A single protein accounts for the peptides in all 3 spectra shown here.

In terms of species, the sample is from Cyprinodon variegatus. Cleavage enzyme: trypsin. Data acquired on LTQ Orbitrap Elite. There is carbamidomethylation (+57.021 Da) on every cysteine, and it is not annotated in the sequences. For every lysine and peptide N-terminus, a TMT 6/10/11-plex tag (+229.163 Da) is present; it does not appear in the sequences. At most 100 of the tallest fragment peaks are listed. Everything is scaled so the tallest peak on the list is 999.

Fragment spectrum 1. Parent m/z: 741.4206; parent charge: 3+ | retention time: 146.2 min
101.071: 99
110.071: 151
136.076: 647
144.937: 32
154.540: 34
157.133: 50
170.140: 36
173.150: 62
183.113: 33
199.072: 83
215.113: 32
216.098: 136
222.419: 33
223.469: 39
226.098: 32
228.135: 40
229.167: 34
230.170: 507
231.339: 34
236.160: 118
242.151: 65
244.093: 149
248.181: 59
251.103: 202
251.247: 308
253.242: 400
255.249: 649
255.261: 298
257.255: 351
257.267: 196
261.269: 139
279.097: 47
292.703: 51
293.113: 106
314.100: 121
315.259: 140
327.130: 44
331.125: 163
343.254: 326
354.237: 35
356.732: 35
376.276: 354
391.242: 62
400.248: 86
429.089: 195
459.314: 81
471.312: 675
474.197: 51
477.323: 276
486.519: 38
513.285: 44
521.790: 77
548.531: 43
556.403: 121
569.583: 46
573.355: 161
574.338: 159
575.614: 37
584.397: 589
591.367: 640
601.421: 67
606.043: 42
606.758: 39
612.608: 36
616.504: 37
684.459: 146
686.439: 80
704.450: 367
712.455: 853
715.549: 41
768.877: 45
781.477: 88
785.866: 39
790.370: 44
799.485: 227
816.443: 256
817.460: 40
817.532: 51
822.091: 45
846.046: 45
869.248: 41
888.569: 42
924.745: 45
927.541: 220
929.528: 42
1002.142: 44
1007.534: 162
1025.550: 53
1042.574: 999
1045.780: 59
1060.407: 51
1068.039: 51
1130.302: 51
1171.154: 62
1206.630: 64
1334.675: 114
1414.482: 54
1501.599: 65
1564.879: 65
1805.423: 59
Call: IQLQSQDYEALLNTK - firm
Fragment ions:
- imm Q, 101.071
- imm Y, 136.076
- internal QS, 216.098
- internal LN, 228.135
- intact tag, 230.170
- internal QL, 242.151
- internal QD, 244.093
- internal DY-CO, 251.103
- internal DY, 279.097
- internal YE, 293.113
- a1, 315.259
- internal SQD, 331.125
- b1, 343.254
- y1, 376.276
- y2-H2O, 459.314
- b2, 471.312
- y2, 477.323
- a3, 556.403
- y3-H2O, 573.355
- y3-NH3, 574.338
- b3, 584.397
- y3, 591.367
- a4, 684.459
- y4-H2O, 686.439
- y4, 704.450
- b4, 712.455
- b5-H2O, 781.477
- b5, 799.485
- y5, 817.532
- y6, 888.569
- b6, 927.541
- b7-NH3, 1025.550
- b7, 1042.574
- b9, 1334.675

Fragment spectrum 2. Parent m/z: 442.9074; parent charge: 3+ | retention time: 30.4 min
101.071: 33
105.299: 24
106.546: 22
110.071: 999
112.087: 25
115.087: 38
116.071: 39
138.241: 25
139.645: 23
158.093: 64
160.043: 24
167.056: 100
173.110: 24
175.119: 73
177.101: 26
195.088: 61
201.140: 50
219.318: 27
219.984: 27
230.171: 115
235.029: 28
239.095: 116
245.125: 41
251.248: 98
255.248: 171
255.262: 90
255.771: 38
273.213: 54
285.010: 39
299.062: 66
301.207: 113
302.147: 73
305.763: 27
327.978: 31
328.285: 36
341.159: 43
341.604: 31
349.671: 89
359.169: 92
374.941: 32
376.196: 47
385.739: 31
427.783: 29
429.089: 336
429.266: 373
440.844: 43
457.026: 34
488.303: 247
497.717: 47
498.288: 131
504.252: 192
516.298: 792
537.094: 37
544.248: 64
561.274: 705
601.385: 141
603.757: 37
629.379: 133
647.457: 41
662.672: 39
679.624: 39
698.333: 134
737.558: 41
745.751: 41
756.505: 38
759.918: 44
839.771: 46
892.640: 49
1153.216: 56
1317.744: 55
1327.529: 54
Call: AQSIHGGAGGSR - firm
Fragment ions:
- imm Q, 101.071
- imm H, 110.071
- imm R-NH3, 112.087
- y1-NH3, 158.093
- y1, 175.119
- internal HG, 195.088
- intact tag, 230.171
- y2-NH3, 245.125
- a1, 273.213
- b1, 301.207
- y3-NH3, 302.147
- y8-NH3(2+), 341.159
- y8(2+), 349.671
- y4-NH3, 359.169
- y4, 376.196
- b2, 429.266
- a3, 488.303
- b3-H2O, 498.288
- y6, 504.252
- b3, 516.298
- y7-NH3, 544.248
- y7, 561.274
- a4, 601.385
- b4, 629.379
- y8, 698.333

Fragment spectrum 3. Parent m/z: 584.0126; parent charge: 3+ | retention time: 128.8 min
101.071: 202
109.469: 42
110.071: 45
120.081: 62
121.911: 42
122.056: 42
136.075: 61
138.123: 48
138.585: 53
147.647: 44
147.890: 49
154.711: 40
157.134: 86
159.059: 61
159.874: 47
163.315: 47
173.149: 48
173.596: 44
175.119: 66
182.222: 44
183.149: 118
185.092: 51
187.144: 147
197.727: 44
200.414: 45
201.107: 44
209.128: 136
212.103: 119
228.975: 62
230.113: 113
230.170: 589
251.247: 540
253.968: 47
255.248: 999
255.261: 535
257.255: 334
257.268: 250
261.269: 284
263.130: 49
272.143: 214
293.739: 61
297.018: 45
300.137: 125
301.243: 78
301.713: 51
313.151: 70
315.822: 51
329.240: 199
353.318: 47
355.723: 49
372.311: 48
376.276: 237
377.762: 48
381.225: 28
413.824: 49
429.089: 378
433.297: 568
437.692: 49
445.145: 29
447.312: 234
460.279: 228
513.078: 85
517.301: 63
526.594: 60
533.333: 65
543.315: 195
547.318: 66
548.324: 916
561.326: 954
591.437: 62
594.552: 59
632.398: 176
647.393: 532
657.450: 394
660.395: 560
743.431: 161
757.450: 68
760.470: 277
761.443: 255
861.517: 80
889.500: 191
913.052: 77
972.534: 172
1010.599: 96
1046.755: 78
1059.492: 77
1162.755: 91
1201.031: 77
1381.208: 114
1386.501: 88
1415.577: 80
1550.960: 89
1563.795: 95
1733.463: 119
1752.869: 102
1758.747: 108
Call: VMTVTQTLVDGK - firm
Fragment ions:
- imm Q, 101.071
- intact tag, 230.170
- a1, 301.243
- b1, 329.240
- y1, 376.276
- y2, 433.297
- b2, 460.279
- a3, 533.333
- b3-H2O, 543.315
- y3, 548.324
- b3, 561.326
- a4, 632.398
- y4, 647.393
- b4, 660.395
- b5-H2O, 743.431
- y5, 760.470
- b5, 761.443
- y6, 861.517
- b6, 889.500
- b7-H2O, 972.534

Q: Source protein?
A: Keratin 18a, tandem duplicate 1 (A0A3Q2DAG1).

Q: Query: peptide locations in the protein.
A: AQSIHGGAGGSR (34-45), IQLQSQDYEALLNTK (362-376), VMTVTQTLVDGK (412-423).

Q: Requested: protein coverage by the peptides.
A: Residues covered: 39; residues in the protein: 434; coverage: 9%.